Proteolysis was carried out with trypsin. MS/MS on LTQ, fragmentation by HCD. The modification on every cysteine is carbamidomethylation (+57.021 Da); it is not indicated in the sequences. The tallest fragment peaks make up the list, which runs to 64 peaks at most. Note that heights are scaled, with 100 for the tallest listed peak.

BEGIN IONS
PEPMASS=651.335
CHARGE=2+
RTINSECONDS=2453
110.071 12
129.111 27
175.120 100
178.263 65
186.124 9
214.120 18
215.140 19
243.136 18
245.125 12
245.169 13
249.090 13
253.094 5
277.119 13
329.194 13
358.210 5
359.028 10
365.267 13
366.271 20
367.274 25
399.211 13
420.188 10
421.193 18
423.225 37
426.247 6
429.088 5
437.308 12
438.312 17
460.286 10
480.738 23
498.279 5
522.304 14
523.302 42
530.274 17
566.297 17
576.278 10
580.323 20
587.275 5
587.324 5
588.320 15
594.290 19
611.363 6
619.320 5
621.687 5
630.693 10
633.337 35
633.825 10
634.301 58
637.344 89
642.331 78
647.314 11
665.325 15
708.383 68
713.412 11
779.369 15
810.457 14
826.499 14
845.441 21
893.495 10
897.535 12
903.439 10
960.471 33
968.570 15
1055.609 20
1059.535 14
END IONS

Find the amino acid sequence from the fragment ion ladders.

A precursor at m/z 651.335 with charge 2+ means a neutral mass of 1300.655 Da.

y ions in order from the C-terminus, measured from water plus a proton (19.018):
y1 175.120: +156.102 = R
y3 329.194: +154.074 = a gap that may be G + P (this step gives no order)
y4 426.247: +97.053 = P
y5 523.302: +97.055 = P
y6 580.323: +57.021 = G
y7 637.344: +57.021 = G
y8 708.383: +71.039 = A
y9 845.441: +137.058 = H
y10 960.471: +115.030 = D
y11 1059.535: +99.064 = V
MH+ exceeds the last y ion by 242.13, corresponding to a gap that may be E + L/I, or K + N (this step gives no order)

The b-ion series, read from the N-terminus, with a start of 1.007 (one proton):
b2 243.136: +242.129 = a gap that may be E + L/I, or K + N (this step gives no order)
b ion 594.290: +351.154 = a gap that this step does not resolve
b ion 665.325: +71.035 = A
b ion 779.369: +114.044 = tentatively N, or G + G

So far the sequence reads <242.129>VDHAGGPP<154.074>R, with masses in place of the unread parts.

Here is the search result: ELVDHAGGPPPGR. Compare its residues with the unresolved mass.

EL weighs 242.127, for the gap of 242.129.
PG weighs 154.074, for the gap of 154.074.
Peptide mass: 1300.652 Da (calculated).

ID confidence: firm
What each peak is:
- y_1, 175.120
- y_7, 637.344
- precursor-H2O²⁺, 642.331
- y_8, 708.383
- y_5, 523.302
- y_9²⁺, 423.225
- y_10, 960.471
- y_10²⁺, 480.738
- y_9, 845.441
- y_6, 580.323
- a_2, 215.140
- b_5, 594.290
- b_2, 243.136
- a_5, 566.297
- y_11²⁺, 530.274
- b_6, 665.325
- b_8, 779.369
- y_11, 1059.535
- y_3, 329.194
- Imm-H, 110.071
- b_6-H2O, 647.314
- b_5-H2O, 576.278
- y_4, 426.247
- DH internal, 253.094